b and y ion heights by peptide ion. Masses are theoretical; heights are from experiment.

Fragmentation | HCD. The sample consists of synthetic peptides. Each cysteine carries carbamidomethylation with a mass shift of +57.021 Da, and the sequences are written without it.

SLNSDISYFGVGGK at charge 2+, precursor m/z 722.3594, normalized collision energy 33
147.113;17.00(y1) 201.123;54.98(b2) 204.134;10.00(y2) 261.156;68.02(y3) 315.166;17.00(b3) 360.224;16.00(y4) 402.198;8.00(b4) 417.246;56.01(y5) 517.225;15.00(b5) 564.314;50.98(y6)
630.309;3.00(b6) 727.377;35.01(y7) 814.409;100.00(y8) 927.493;37.01(y9) 1042.520;30.00(y10) 1129.552;33.01(y11) 1243.595;34.01(y12)

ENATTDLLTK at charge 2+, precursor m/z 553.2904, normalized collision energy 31
147.113;18.01(y1) 244.093;23.00(b2) 248.160;41.99(y2) 315.130;7.00(b3) 361.245;20.00(y3) 396.229;3.00(y7(2+)) 474.329;20.00(y4) 589.356;31.01(y5) 690.403;100.00(y6) 791.451;64.99(y7)
862.488;42.99(y8) 976.531;3.00(y9)

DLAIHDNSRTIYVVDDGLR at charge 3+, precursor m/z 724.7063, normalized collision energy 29
175.119;8.00(y1) 229.118;31.01(b2) 300.155;54.00(b3) 345.224;26.00(y3) 413.239;5.00(b4) 460.251;23.00(y4) 562.278;6.00(b10(2+)) 575.278;6.00(y5) 618.820;9.00(b11(2+)) 674.347;7.00(y6)
700.352;8.00(b12(2+)) 749.886;5.00(b13(2+)) 754.397;24.00(y13(2+)) 773.415;5.00(y7) 811.910;46.00(y14(2+)) 856.934;7.00(b15(2+)) 880.440;100.00(y15(2+)) 914.447;8.00(b16(2+)) 936.479;16.00(y8) 936.982;36.01(y16(2+))
972.500;36.01(y17(2+))

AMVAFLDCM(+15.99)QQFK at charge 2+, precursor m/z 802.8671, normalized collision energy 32
147.113;13.00(y1) 203.085;100.00(b2) 294.181;13.00(y2) 302.153;62.99(b3) 373.190;24.00(b4) 422.240;9.00(y3) 429.186;2.00(y6(2+)) 520.259;7.00(b5) 543.241;4.00(y8(2+)) 550.298;7.00(y4)
616.776;2.00(y9(2+)) 633.343;7.00(b6) 697.334;11.00(y5) 857.364;22.00(y6) 908.400;35.01(b8) 972.391;56.01(y7) 1085.475;43.99(y8) 1232.544;29.00(y9) 1303.581;28.00(y10) 1402.649;2.00(y11)

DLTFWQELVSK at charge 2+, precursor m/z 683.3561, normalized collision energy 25
147.113;5.00(y1) 229.118;36.01(b2) 234.145;31.01(y2) 330.166;36.01(b3) 333.213;14.00(y3) 445.243;9.00(y7(2+)) 446.297;8.00(y4) 477.234;6.00(b4) 518.777;10.00(y8(2+)) 569.301;28.00(y9(2+))
575.340;13.00(y5) 663.314;5.00(b5) 703.398;34.01(y6) 791.372;1.00(b6) 889.478;100.00(y7) 920.415;3.00(b7) 1033.499;5.00(b8) 1036.546;66.99(y8) 1132.567;5.00(b9) 1137.594;50.00(y9)